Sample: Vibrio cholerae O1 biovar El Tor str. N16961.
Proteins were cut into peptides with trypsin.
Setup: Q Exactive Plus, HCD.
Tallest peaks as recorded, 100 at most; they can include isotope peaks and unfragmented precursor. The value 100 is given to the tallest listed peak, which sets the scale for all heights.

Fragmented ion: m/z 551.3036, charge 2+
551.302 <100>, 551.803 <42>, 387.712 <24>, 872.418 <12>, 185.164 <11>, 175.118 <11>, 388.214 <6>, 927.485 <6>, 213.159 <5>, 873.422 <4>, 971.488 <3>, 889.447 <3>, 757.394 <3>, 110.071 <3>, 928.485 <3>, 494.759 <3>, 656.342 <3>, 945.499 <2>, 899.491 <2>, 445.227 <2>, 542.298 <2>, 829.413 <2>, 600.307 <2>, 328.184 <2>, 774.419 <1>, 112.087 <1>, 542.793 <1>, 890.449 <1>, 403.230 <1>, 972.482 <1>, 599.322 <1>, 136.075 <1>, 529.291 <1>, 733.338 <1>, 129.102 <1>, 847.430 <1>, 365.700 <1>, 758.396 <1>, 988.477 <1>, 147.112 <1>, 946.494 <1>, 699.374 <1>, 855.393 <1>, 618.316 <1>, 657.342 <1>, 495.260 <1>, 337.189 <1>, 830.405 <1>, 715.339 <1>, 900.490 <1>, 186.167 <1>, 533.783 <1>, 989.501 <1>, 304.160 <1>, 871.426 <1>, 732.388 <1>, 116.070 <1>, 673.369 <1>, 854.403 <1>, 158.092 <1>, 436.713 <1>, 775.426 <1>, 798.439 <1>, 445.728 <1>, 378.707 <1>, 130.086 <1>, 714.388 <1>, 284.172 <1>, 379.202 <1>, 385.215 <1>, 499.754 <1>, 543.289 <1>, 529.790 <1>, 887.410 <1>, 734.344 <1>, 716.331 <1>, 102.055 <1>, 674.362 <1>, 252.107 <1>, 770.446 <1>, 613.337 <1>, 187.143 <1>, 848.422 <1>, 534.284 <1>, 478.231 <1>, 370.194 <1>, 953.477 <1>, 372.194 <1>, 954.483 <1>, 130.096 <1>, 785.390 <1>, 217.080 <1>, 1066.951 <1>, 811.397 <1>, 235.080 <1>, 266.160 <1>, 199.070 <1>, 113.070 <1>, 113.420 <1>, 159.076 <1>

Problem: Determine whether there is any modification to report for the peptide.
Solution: No, nothing to report.

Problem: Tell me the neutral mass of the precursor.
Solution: The neutral mass is 1100.593 Da, from (m/z − 1.00728) × 2.

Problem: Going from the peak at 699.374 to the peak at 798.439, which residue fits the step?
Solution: The residue matching the gap of 99.065 is valine (V), residue mass 99.068.

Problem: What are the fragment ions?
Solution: y1 +R at 175.118, y2 +E at 304.160, y3 +V at 403.230, y6 +GGR at 673.369, y6 2+ at 337.189, y7 +T at 774.419, y7 2+ at 387.712, y8 +D at 889.447, y8 2+ at 445.227, y9 2+ +V at 494.759, b2 +IV at 213.159, b3 +D at 328.184, b7 at 699.374, b8 +V at 798.439, b9 +E at 927.485, y1-NH3 at 158.092, y3-H2O at 385.215, y5-NH3 at 599.322, y6-NH3 at 656.342, y7-NH3 at 757.394, y7-H2O 2+ at 378.707, y7-NH3 2+ at 379.202, y8-H2O at 871.426, y8-NH3 at 872.418, y8-NH3 2+ at 436.713, y9-NH3 at 971.488, a2 at 185.164, a8 at 770.446, a9 at 899.491, parent-H2O 2+ at 542.298, parent 2+ at 551.302, int(TG) at 159.076, int(DT-H2O) at 199.070, int(DT) at 217.080, int(TGGR) at 372.194, immonium E at 102.055, immonium R-NH3 at 112.087, a2 M+1 at 186.167, y7 2+ M+1 at 388.214, y8 2+ M+1 at 445.728, y9 2+ M+1 at 495.260, parent 2+ M+1 at 551.803, y6-NH3 M+1 at 657.342, y7-NH3 M+1 at 758.396, y7 M+1 at 775.426, y8-NH3 M+1 at 873.422, y8 M+1 at 890.449, a9 M+1 at 900.490, b9 M+1 at 928.485

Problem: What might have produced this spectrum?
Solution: IVDTGGRVER
Probability: 99%
Also possible: none

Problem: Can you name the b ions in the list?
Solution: b2, b3, b7, b8 and b9.